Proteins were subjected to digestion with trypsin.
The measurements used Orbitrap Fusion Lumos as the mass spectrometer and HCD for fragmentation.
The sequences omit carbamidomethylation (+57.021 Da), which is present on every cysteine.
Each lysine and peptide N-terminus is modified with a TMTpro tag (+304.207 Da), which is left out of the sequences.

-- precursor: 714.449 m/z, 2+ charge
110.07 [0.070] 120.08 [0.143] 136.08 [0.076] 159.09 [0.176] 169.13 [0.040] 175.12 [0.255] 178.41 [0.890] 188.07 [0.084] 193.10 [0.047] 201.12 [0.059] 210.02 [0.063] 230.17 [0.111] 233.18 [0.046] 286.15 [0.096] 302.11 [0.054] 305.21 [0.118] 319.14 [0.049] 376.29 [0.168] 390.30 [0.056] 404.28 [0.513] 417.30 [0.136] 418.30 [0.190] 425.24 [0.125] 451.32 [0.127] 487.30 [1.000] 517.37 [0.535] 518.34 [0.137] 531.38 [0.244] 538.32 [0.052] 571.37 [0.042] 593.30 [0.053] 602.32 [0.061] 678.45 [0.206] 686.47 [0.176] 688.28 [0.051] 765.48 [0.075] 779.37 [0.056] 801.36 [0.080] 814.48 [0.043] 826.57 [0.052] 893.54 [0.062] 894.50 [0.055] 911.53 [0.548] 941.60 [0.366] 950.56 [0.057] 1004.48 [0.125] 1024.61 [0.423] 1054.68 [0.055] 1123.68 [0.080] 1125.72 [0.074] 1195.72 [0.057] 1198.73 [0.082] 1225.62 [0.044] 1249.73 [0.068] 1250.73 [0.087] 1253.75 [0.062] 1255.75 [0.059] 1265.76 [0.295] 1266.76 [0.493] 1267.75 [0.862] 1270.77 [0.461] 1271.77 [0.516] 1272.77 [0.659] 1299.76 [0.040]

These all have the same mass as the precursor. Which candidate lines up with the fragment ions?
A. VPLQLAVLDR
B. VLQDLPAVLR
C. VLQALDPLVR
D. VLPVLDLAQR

(D)

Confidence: secure, 99%
Explained peaks: y1 at 175.12; y2-NH3 at 286.15; intact tag at 305.21; a1 at 376.29; b1 at 404.28; int. PVLD at 425.24; y4 at 487.30; b2 at 517.37; int. PVLDL at 538.32; y5 at 602.32; y7 at 814.48; b5 at 826.57; y8-NH3 at 894.50; y8 at 911.53; b6 at 941.60; y9 at 1024.61; b7 at 1054.68; b8 at 1125.72